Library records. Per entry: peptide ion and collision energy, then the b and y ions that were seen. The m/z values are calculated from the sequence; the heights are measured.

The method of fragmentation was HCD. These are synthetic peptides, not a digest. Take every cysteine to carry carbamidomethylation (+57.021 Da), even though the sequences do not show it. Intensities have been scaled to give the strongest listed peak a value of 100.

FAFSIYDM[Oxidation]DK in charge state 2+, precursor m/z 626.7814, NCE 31
219.113	100 b2
687.265	98 y5
887.382	88 y7
1034.450	63 y8
800.349	48 y6
524.202	29 y4
409.175	26 y3
1105.487	20 y9
366.181	11 b3
262.140	9 y2
453.213	8 b4
147.113	4 y1
517.729	4 y8++
400.678	3 y6++

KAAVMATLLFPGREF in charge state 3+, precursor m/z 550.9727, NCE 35
605.304	100 y5
303.156	39 y5++
752.373	29 y6
786.454	23 b8
673.370	16 b7
508.251	12 y4
899.538	11 b9
865.457	9 y7
572.323	6 b6
370.245	4 b4
376.690	4 y6++
501.285	4 b5
166.086	3 y1
337.189	2 b7++
271.176	1 b3

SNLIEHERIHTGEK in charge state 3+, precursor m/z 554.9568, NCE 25
674.852	100 y11++
731.394	93 y12++
618.310	67 y10++
202.082	52 b2
315.166	22 b3
553.789	19 y9++
758.879	11 b13++
665.847	7 b11++
788.416	7 y13++
147.113	4 y1

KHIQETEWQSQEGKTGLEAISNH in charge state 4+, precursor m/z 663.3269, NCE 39
156.077	100 y1
357.152	43 y3
866.437	22 b7
270.120	21 y2
541.273	15 y5
266.161	13 b2
470.236	11 y4
379.245	10 b3
941.469	10 y9
840.421	9 y8
670.315	8 y6
1052.516	7 b8
636.346	6 b5
507.304	5 b4
737.394	5 b6
433.722	3 b7++
526.762	3 b8++
563.796	3 y11++
628.318	3 y12++
735.863	3 y14++
783.400	3 y7
791.368	3 b13++
471.238	2 y9++
590.791	2 b9++
1069.564	2 y10
1126.585	2 y11
235.622	1 y4++
318.677	1 b5++
369.201	1 b6++

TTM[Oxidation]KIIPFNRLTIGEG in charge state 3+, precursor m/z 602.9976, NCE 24
801.955	100 b14++
773.445	89 b13++
716.903	67 b12++
802.945	55 y14++
704.401	41 b6
591.317	35 b5
262.103	33 y3
866.477	33 b15++
552.296	31 y10++
1103.584	22 y10
205.082	15 y2
666.379	15 b11++
745.420	13 y7
375.187	12 y4
859.463	11 y8
203.103	10 b2
352.704	10 b6++
609.837	8 b10++
401.231	7 b7++
478.233	7 b4
1006.532	5 y9
296.162	4 b5++
474.765	4 b8++
476.235	4 y5
350.138	3 b3
853.469	3 y15++
589.319	2 y6
608.838	2 y11++
948.522	2 b8

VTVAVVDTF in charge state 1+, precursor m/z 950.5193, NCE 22
470.297	100 b5
569.366	51 b6
371.229	48 b4
785.440	47 b8
684.393	37 b7
580.298	11 y5
651.335	11 y6
750.403	6 y7
481.229	5 y4
300.192	4 b3
382.161	4 y3
267.134	2 y2

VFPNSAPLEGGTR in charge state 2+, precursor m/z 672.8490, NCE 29
729.389	100 y7
549.781	97 y11++
1098.554	44 y11
887.458	37 y9
1001.501	24 y10
800.426	18 y8
390.210	9 y4
623.315	9 y12++
247.144	7 b2
365.198	7 y7++
519.252	4 y5
632.336	3 y6
175.119	2 y1
616.309	2 b6

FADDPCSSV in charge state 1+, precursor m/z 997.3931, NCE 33
549.234	100 y5
449.167	35 b4
219.113	21 b2
452.181	15 y4
334.140	14 b3
546.219	12 b5
706.250	12 b6
793.282	8 b7
880.314	5 b8
664.261	4 y6
205.118	2 y2
292.150	2 y3

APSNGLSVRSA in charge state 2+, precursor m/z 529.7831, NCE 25
494.265	100 y10++
890.469	59 y9
519.289	45 y5
689.394	28 y7
169.097	20 b2
803.437	17 y8
632.373	12 y6
370.172	11 b4
540.278	10 b6
333.188	9 y3
485.259	9 b10++
256.129	8 b3
432.257	8 y4
427.194	6 b5
987.522	6 y10
445.738	5 y9++

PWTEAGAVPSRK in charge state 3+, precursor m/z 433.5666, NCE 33
487.299	100 y4
244.153	22 y4++
284.139	10 b2
642.288	9 b6
390.246	8 y3
514.230	7 b4
385.187	6 b3
586.367	6 y5
713.325	6 b7
147.113	3 y1
585.267	3 b5
785.463	3 y8
657.404	2 y6
293.687	1 y5++
393.235	1 y8++

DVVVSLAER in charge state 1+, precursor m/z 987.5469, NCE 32
872.520	100 y8
175.119	83 y1
314.171	83 b3
215.103	38 b2
413.239	31 b4
500.271	30 b5
575.315	13 y5
488.283	12 y4
375.199	10 y3
684.393	8 b7
304.162	7 y2
674.383	7 y6
773.452	6 y7
613.356	5 b6
813.435	1 b8